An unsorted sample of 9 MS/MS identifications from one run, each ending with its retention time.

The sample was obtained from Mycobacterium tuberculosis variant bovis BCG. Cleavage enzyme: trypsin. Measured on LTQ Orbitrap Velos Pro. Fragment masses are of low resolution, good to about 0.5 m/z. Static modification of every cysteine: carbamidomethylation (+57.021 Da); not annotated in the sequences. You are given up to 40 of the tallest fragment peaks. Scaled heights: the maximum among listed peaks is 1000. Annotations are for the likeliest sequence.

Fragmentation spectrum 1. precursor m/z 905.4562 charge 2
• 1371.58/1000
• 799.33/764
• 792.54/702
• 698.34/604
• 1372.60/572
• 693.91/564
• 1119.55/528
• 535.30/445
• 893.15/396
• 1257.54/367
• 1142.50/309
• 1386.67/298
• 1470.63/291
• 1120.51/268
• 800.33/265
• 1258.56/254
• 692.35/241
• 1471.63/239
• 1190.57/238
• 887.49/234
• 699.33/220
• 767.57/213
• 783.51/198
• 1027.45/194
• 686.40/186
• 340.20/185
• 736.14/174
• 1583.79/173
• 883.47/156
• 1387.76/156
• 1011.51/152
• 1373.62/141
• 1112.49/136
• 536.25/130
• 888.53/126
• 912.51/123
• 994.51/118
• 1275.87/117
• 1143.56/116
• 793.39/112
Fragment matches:
y4: 535.30
y5: 698.34
y6: 799.33
y7: 912.51
y8: 1027.45
y9: 1142.50
y10: 1257.54
y11: 1371.58
y11 2+: 686.40
y12: 1470.63
y12 2+: 736.14
y13: 1583.79
y13 2+: 792.54
b3: 340.20
b7: 783.51
b9: 1011.51
b10: 1112.49
b9-NH3: 994.51
y5 M+1: 699.33
y6 M+1: 800.33
y9 M+1: 1143.56
y10 M+1: 1258.56
y11 M+1: 1372.60
y12 M+1: 1471.63
Potential peptides: {"LILVNDDDLTYCSLR": "99%"}
Eluted at 34.9 min

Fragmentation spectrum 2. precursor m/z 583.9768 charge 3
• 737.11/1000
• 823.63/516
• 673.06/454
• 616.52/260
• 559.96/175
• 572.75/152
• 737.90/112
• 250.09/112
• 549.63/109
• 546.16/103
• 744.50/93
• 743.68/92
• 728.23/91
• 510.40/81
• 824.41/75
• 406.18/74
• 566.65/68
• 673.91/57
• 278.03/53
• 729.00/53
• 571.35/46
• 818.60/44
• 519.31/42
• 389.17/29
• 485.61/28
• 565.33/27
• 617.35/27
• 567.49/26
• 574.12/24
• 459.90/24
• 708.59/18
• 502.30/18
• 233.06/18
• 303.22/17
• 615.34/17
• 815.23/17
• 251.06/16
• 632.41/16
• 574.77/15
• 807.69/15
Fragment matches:
y8 2+: 459.90
y9 2+: 510.40
y10 2+: 559.96
y11 2+: 616.52
y12 2+: 673.06
y13 2+: 737.11
y14 2+: 818.60
y14 3+: 546.16
b2: 278.03
b3: 406.18
b4: 519.31
b3-NH3: 389.17
a2: 250.09
y13-H2O 2+ or y13-NH3 2+: 728.23
Potential peptides: {"NYQLLVTAQTDAEKR": "99%"}
Eluted at 29.1 min

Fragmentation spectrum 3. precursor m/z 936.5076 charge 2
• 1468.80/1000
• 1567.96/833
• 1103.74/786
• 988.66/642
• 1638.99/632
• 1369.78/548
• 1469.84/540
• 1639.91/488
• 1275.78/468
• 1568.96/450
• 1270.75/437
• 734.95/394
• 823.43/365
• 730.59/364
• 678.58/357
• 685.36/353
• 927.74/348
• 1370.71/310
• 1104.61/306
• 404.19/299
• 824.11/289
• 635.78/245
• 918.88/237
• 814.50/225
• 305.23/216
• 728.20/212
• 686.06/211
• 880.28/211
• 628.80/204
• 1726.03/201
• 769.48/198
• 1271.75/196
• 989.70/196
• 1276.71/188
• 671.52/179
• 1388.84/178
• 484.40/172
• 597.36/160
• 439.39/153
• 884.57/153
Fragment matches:
y3: 305.23
y4: 404.19
y9: 988.66
y10: 1103.74
y12: 1275.78
y13: 1388.84
y14 2+: 730.59
y16 2+: 823.43
y17 2+: 880.28
b5: 484.40
b6: 597.36
b8: 769.48
b9: 884.57
b12: 1270.75
b13: 1369.78
b13 2+: 685.36
b14: 1468.80
b14 2+: 734.95
b15: 1567.96
b16: 1638.99
b17: 1726.03
y8-H2O or y16-H2O 2+: 814.50
p-H2O 2+: 927.74
y9 M+1: 989.70
y10 M+1: 1104.61
b12 M+1: 1271.75
y12 M+1: 1276.71
b13 M+1: 1370.71
b14 M+1: 1469.84
b15 M+1: 1568.96
b16 M+1: 1639.91
Potential peptides: {"ILGEALGDDRTEVVVASK": "99%"}
Eluted at 28.5 min

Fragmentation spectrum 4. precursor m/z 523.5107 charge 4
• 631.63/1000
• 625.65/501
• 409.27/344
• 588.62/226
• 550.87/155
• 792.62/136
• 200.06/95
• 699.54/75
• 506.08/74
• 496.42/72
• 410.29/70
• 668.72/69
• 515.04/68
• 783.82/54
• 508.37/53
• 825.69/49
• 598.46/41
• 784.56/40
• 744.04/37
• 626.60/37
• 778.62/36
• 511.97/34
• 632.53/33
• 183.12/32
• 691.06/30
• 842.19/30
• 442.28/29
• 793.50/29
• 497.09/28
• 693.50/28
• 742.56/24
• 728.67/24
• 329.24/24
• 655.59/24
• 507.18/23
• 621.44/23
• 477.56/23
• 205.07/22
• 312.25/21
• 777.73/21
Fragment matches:
y2: 312.25
y3: 409.27
y4: 508.37
y10 2+: 598.46
y13 2+: 744.04
y14 3+: 550.87
y15 3+: 588.62
y16 3+: 631.63
b2: 200.06
b3: 329.24
b4: 442.28
b12 2+: 625.65
b13 2+: 699.54
b14 2+: 792.62
b2-NH3: 183.12
y3 M+1: 410.29
Potential peptides: {"AQELYGPHPAGEFWVPHR": "99%"}
Eluted at 30.5 min

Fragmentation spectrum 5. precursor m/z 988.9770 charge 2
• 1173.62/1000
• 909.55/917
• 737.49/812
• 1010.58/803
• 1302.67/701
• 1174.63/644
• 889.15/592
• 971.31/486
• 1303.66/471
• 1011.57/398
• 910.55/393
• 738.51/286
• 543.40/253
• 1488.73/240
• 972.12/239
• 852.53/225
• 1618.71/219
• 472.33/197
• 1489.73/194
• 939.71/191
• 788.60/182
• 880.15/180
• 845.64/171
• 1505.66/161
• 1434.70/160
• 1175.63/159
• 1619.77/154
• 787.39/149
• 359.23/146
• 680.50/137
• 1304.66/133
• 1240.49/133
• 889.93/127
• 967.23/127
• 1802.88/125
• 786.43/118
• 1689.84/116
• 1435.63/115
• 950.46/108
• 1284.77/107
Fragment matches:
y3: 359.23
y4: 472.33
y5: 543.40
y6: 680.50
y7: 737.49
y8: 852.53
y9: 909.55
y10: 1010.58
y11: 1173.62
y12: 1302.67
y13: 1488.73
y14 2+: 788.60
y15: 1689.84
y16 2+: 889.15
y17 2+: 939.71
b11: 1240.49
b13: 1434.70
b14: 1505.66
b15: 1618.71
b17: 1802.88
y16-H2O 2+: 880.15
b7-H2O: 786.43
b7-NH3: 787.39
b8-NH3: 950.46
y15 2+ or b16 2+: 845.64
y7 M+1: 738.51
y9 M+1: 910.55
y10 M+1: 1011.57
y11 M+1: 1174.63
y12 M+1: 1303.66
b13 M+1: 1435.63
y13 M+1: 1489.73
b15 M+1: 1619.77
Potential peptides: {"VTSNSWEYTGDGHALALR": "99%"}
Eluted at 29.6 min

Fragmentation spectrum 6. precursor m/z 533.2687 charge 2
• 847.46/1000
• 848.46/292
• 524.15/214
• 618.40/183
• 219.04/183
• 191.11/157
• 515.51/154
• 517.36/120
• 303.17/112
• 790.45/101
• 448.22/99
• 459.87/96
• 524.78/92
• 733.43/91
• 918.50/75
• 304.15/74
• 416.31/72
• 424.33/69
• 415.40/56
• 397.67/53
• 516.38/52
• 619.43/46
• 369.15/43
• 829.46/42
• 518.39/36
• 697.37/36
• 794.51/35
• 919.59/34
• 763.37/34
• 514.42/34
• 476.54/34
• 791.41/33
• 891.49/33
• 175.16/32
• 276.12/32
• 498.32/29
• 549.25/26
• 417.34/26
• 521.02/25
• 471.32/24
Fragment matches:
y1: 175.16
y2: 303.17
y3: 416.31
y4: 517.36
y5: 618.40
y6: 733.43
y7: 790.45
y8: 847.46
y8 2+: 424.33
y9: 918.50
y9 2+: 459.87
b2: 219.04
b3: 276.12
b5: 448.22
b6: 549.25
b8: 763.37
b9: 891.49
y8-H2O: 829.46
a2: 191.11
p-H2O 2+: 524.15
y3 M+1: 417.34
y4 M+1: 518.39
y5 M+1: 619.43
y7 M+1: 791.41
y8 M+1: 848.46
y9 M+1: 919.59
Potential peptides: {"FAGGDTTLQR": "99%"}
Eluted at 22.6 min

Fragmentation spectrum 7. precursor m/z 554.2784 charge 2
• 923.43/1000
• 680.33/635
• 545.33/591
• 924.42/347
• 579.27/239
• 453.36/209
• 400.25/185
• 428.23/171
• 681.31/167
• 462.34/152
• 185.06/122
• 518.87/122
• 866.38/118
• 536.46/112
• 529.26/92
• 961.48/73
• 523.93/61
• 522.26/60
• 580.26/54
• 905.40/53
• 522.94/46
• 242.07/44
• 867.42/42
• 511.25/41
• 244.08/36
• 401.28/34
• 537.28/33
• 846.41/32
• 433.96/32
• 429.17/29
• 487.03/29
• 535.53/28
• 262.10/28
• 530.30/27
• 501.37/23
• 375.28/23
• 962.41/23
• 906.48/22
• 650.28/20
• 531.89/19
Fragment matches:
y2: 262.10
y3: 375.28
y4: 522.26
y5: 579.27
y6: 680.33
y7: 866.38
y8: 923.43
y8 2+: 462.34
y9 2+: 518.87
b2: 185.06
b3: 242.07
b4: 428.23
b5: 529.26
b8: 846.41
b9: 961.48
y2-H2O: 244.08
y8-H2O: 905.40
y8-H2O 2+: 453.36
b5-H2O: 511.25
a4: 400.25
a5: 501.37
p-H2O 2+: 545.33
b4 M+1: 429.17
b5 M+1: 530.30
y5 M+1: 580.26
y6 M+1: 681.31
y7 M+1: 867.42
y8 M+1: 924.42
b9 M+1: 962.41
Potential peptides: {"ALGWTGM(+15.99)LDK": "99%"}
Eluted at 30.2 min

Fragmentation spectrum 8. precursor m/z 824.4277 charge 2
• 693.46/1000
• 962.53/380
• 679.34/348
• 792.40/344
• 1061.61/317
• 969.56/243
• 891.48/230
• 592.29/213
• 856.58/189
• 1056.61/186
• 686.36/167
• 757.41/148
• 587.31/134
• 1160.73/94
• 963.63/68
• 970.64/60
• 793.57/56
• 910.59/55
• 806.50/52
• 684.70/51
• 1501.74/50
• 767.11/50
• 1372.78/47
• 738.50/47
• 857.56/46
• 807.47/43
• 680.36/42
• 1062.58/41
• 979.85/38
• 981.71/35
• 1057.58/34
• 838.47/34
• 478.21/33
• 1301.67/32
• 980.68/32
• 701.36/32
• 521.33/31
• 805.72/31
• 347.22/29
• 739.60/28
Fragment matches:
y3: 347.22
y4: 478.21
y5: 592.29
y6: 679.34
y7: 792.40
y8: 891.48
y9: 962.53
y10: 1061.61
y11: 1160.73
y13 2+: 693.46
y14 2+: 767.11
b5: 587.31
b6: 686.36
b7: 757.41
b8: 856.58
b9: 969.56
b10: 1056.61
b12: 1301.67
b13: 1372.78
b14: 1501.74
b8-H2O: 838.47
y6 M+1: 680.36
y7 M+1: 793.57
b8 M+1: 857.56
y9 M+1: 963.63
b9 M+1: 970.64
b10 M+1: 1057.58
y10 M+1: 1062.58
Potential peptides: {"DFPQVVAVISNMAEK": "99%"}
Eluted at 41.9 min

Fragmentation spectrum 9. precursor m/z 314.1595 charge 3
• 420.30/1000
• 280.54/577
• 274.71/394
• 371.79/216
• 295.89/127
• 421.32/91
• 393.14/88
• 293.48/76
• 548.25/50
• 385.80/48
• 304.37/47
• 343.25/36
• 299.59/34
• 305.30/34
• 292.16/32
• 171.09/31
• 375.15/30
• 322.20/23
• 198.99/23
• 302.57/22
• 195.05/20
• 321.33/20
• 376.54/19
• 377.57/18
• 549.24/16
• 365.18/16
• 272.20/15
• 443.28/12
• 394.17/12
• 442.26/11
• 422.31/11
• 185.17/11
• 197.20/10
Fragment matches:
y2: 322.20
y4: 548.25
y4 2+: 274.71
y5 2+: 343.25
y6 2+: 371.79
y7 2+: 420.30
y7 3+: 280.54
b2: 198.99
b4: 393.14
a2: 171.09
b4 M+1: 394.17
y4 M+1: 549.24
Potential peptides: {"TPGHPEFR": "99%"}
Eluted at 19.6 min